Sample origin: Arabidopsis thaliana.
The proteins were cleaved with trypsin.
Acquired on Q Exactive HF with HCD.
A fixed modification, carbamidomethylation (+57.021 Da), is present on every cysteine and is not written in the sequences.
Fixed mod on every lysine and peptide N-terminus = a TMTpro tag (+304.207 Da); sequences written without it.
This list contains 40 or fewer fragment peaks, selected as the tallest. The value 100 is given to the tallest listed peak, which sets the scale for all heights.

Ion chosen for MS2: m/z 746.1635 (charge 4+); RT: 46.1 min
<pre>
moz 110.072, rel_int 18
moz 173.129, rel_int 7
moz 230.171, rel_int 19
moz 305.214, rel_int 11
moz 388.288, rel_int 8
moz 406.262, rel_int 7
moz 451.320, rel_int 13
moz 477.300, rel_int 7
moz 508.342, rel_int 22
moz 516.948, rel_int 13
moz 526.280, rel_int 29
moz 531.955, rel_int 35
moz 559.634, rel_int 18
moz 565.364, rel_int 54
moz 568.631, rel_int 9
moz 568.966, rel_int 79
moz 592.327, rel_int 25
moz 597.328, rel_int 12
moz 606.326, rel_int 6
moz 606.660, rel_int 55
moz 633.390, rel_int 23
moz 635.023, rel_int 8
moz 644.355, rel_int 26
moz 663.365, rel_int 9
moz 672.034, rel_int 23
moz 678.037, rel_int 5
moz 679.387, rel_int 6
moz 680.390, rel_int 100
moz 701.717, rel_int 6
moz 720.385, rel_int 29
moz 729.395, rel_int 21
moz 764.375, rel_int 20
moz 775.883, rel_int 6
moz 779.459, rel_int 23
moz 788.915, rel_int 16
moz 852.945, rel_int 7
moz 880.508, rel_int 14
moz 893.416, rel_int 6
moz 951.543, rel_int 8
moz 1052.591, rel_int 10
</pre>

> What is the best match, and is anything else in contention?
1. TADGDEGGKHQLITATVNGGK (probable)

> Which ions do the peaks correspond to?
ion	m/z
y1	451.320
y2	508.342
y3	565.364
b1	406.262
b2	477.300
b3	592.327
b5	764.375
b6	893.416
b9++	720.385
b10++	788.915
b10+++	526.280
b11++	852.945
b11+++	568.966
b12+++	606.660
b13+++	644.355
b14+++	678.037
b15+++	701.717
imm. H	110.072
tag ion	305.214

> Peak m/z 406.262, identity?
The ion b1 accounts for m/z 406.262: the first residue (T), charge 1+.

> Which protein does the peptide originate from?
Oxygen-evolving enhancer protein 2-1, chloroplastic (PSBP1, Q42029), residues 212 to 232 (shared; other genes: 2).

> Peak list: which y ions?
y1, y2 and y3.

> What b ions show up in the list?
b1, b2, b3, b5, b6, b9, b10, b11, b12, b13, b14 and b15.